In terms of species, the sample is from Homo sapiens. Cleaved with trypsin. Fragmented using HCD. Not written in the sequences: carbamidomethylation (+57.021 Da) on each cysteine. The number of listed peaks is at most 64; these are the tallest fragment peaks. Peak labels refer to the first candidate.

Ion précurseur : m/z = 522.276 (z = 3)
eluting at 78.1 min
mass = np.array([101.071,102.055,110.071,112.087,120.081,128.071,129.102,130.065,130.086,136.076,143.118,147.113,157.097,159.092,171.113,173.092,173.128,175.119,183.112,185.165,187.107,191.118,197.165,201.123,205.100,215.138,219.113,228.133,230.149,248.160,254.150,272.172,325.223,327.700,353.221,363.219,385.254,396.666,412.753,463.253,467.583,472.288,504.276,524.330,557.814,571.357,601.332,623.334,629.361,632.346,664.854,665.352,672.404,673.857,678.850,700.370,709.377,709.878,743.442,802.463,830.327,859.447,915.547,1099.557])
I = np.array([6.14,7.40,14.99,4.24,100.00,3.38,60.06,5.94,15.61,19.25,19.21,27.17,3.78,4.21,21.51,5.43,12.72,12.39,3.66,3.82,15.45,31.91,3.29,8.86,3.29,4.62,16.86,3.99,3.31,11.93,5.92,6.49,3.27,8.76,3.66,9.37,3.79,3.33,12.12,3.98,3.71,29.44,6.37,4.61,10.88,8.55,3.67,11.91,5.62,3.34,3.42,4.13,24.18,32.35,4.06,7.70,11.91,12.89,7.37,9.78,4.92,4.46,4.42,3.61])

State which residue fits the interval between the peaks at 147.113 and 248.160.
The gap equals 101.047 and corresponds to threonine (T), which has a residue mass of 101.048.

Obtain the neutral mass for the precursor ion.
It is 1563.806 Da, since (m/z − 1.00728) × 3 gives that value.

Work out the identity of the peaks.
102.055 Imm-E | 112.087 Imm-R-NH3 | 120.081 Imm-F | 129.102 y1-H2O | 130.086 y1-NH3 | 143.118 int VA-CO | 147.113 y1 | 171.113 int VA | 173.092 int AT | 191.118 a2 | 219.113 b2 | 230.149 y2-H2O | 248.160 y2 | 463.253 y5 | 557.814 y11++ | 623.334 y12++ | 664.854 y13-H2O++ | 665.352 y13-H2O++ M+1 | 673.857 y13++ | 700.370 y14-H2O++ | 709.377 y14++ | 709.878 y14++ M+1 | 859.447 y9

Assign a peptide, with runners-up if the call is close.
#1 FATMVRPVAESGATK [99%]